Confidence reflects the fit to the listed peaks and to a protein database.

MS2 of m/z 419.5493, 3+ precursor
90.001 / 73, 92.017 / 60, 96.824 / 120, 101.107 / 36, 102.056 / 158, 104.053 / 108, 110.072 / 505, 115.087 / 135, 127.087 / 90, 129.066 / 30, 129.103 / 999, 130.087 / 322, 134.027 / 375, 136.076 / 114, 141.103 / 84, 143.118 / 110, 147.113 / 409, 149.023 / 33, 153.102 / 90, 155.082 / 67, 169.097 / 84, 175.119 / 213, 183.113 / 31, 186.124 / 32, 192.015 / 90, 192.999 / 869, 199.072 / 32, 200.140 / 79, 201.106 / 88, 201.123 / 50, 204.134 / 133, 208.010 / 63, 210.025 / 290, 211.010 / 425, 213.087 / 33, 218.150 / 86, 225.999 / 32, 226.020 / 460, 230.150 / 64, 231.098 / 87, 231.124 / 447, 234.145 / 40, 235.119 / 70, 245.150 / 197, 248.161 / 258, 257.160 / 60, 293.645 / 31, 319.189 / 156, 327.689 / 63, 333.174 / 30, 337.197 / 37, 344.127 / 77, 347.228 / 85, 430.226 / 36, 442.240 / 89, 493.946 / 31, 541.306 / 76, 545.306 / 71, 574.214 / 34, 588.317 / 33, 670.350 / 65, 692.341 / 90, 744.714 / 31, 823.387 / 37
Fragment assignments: 147.113: y1+ +K, 248.161: y2+ +T, 347.228: y3+ +V, 692.341: y6+ +DTE, 823.387: y7+ +M, 200.140: b2+ +AK, 337.197: b3+ +H, 129.103: y1-H2O+, 130.087: y1-NH3+, 230.150: y2-H2O+, 183.113: b2-NH3+, 319.189: b3-H2O+, 344.127: internal PMD, 101.107: Imm-K, 102.056: Imm-E, 104.053: Imm-M, 110.072: Imm-H
Peptide: AKHPMDTEVTK
Estimated probability: 0.99
Chemical formula: C53H89N15O18S
Calculated mass: 1255.6231 Da
Explained intensity: 37%
Cleavages seen: 7 of 10
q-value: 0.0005
From protein: AP-2 complex subunit alpha-2 (AP2A2, O94973)
Protein's organism: Homo sapiens

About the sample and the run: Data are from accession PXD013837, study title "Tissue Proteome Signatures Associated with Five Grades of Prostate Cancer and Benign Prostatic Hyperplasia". Sample source (organism): Homo sapiens. Label-free proteomics profiled prostate tissues from prostate cancer patients across five Gleason-based grades relative to benign prostatic hyperplasia to find proteins that separate low and high grade disease. This deposit contains only the five benign prostatic hyperplasia tissues. Sample details: material: prostate tissue; clinical group: benign prostatic hyperplasia. The digesting enzyme was trypsin. The peptide ions were fragmented by HCD; the mass spectrometer was Q Exactive.